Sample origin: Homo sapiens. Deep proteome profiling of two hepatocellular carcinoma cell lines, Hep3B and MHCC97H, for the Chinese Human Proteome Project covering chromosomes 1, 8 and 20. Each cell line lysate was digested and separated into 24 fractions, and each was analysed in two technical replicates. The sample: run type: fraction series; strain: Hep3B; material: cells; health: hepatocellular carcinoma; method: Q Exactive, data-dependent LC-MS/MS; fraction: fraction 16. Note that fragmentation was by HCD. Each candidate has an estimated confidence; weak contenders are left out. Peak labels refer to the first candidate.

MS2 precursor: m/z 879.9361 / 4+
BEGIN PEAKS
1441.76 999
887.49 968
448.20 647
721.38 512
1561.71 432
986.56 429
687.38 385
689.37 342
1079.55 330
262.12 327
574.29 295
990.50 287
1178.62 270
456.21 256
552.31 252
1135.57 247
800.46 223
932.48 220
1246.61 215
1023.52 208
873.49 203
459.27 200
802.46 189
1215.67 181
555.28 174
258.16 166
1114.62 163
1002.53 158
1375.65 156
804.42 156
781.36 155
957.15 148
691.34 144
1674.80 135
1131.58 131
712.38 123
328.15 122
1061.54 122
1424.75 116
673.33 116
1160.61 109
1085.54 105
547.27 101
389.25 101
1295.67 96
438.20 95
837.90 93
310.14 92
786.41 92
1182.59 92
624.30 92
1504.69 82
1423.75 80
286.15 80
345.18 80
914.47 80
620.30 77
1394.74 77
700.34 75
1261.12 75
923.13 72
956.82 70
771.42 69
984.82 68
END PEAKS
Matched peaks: 389.25: y3 +LTR, 552.31: y4 +Y, 689.37: y5 +H, 802.46: y6 +L, 873.49: y7 +A, 1002.53: y8 +E, 1131.58: y9 +E, 1375.65: y11 +ED, 1504.69: y12 +E, 1561.71: y13 +G, 781.36: y13^2+, 1674.80: y14 +L, 837.90: y14^2+, 1261.12: y22^2+, 923.13: y24^3+ +FV, 956.82: y25^3+ +T, 990.50: y26^3+ +T, 1023.52: y27^3+ +V, 1085.54: y28^3+ +W, 262.12: b2 +NF, 448.20: b3 +W, 547.27: b4 +V, 1246.61: b10, 1135.57: b20^2+, 258.16: y2-H2O
Shortlist:
1. NFWVTTFVNHPQVSALLGEEDEEALHYLTR via the M+1 peak (90%)
Matched intensity: 38%; Backbone bonds with an ion: 19 of 29; Protein: Protein SET (SET, Q01105); Position in protein: 93-122; Precursor neutral mass: 3515.715 Da (M+1 peak); Order taken from the database: N1-F2, F7-V8, N9-H10, P11-L16, L28-R30